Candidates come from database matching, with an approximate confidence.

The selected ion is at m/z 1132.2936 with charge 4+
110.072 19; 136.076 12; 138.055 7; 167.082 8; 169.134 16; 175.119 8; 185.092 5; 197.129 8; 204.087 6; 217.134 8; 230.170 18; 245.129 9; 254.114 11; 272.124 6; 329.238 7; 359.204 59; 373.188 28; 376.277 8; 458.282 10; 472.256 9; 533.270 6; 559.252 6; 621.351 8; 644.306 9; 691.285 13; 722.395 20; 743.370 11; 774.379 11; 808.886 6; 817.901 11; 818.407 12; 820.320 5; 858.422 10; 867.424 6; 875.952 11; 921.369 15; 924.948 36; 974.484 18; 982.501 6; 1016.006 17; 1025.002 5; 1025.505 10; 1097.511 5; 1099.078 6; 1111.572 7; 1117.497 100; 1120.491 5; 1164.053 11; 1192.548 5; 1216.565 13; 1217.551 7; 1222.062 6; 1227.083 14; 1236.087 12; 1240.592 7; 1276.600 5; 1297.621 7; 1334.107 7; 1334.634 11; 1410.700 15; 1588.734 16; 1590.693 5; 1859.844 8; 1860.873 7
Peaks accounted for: 175.119: y1, 359.204: y3, 691.285: y6, 820.320: y7, 921.369: y8, 1117.497: y10, 559.252: y10²⁺, 1216.565: y11, 1588.734: y14, 1859.844: y17, 329.238: b1, 458.282: b2, 621.351: b3, 722.395: b4, 982.501: b6, 1111.572: b7, 1240.592: b8, 1297.621: b9, 1410.700: b10, 774.379: b11²⁺, 817.901: b12²⁺, 867.424: b13²⁺, 924.948: b14²⁺, 974.484: b15²⁺, 1025.002: b16²⁺, 1164.053: b18²⁺, 1192.548: b19²⁺, 1236.087: b20²⁺, 245.129: y2-NH3, 808.886: b12-H2O²⁺, 858.422: b13-H2O²⁺, 1016.006: b16-H2O²⁺, 1227.083: b20-H2O²⁺, 167.082: internal SP-H2O, 169.134: internal PV-CO, 185.092: internal SP, 197.129: internal PV, 254.114: internal PSS-H2O, 272.124: internal PSS, 373.188: internal PFQ, 472.256: internal PFQV, 644.306: internal PSSPFQ, 110.072: H immonium, 136.076: Y immonium, 230.170: intact tag, 818.407: b12²⁺ isotope, 1025.505: b16²⁺ isotope
Match: (+229.16)-VEYTPYEEGLHSVDVTYDGSPVPSSPFQVPVTEGC(+57.02)DPSR
Estimated confidence: 90%
Alternative assignments: none in contention
Formula: C197[13C]4H298N47[15N]O69S | Precursor mass error: +7.6 ppm | Explained intensity: 85% | Protein match: Filamin-A (FLNA, P21333) | Measured neutral mass: 4525.145 Da | Stretches of unproven order: P5-Y6, Y17-D18, P21-V22, P23-S25, P26-Q28, P30-V31, G34-D36, P37-S38

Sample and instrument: The sample originates from Homo sapiens. Conditions of this sample: run type: fraction series; material: synovial tissue; mixed groups: rheumatoid arthritis pools and osteoarthritis pools; extract: high pH reversed-phase peptide fraction. The protein sample was treated with trypsin for digestion. MS2 spectra: HCD, acquired on Q Exactive.